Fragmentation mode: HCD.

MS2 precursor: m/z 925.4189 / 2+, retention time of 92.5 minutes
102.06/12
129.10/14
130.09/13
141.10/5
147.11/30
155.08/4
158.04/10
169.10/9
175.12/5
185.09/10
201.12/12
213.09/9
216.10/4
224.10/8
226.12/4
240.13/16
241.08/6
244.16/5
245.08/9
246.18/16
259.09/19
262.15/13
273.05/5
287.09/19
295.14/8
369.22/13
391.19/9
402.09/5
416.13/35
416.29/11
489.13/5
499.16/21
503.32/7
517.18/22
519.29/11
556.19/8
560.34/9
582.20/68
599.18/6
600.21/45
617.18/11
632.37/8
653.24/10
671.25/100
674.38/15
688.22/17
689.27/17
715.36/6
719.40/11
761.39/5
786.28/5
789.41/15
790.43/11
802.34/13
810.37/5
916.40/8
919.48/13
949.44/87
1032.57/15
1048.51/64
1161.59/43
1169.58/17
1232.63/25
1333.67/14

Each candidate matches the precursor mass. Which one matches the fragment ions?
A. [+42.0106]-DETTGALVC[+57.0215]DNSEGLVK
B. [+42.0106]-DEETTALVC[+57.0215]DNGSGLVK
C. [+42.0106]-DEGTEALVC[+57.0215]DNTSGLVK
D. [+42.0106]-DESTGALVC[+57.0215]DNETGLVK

Which one? B, [+42.0106]-DEETTALVC[+57.0215]DNGSGLVK.

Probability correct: 90%
Peak labels:
- 102.06: immonium E
- 129.10: y1-H2O
- 130.09: y1-NH3
- 147.11: y1
- 158.04: b1
- 246.18: y2
- 259.09: a2
- 287.09: b2
- 416.13: b3
- 416.29: y4
- 499.16: b4-H2O
- 503.32: y5
- 517.18: b4
- 560.34: y6
- 600.21: b5-H2O
- 671.25: b6-H2O
- 674.38: y7
- 689.27: b6
- 789.41: y8
- 802.34: b7
- 949.44: y9
- 1048.51: y10
- 1161.59: y11
- 1232.63: y12
- 1333.67: y13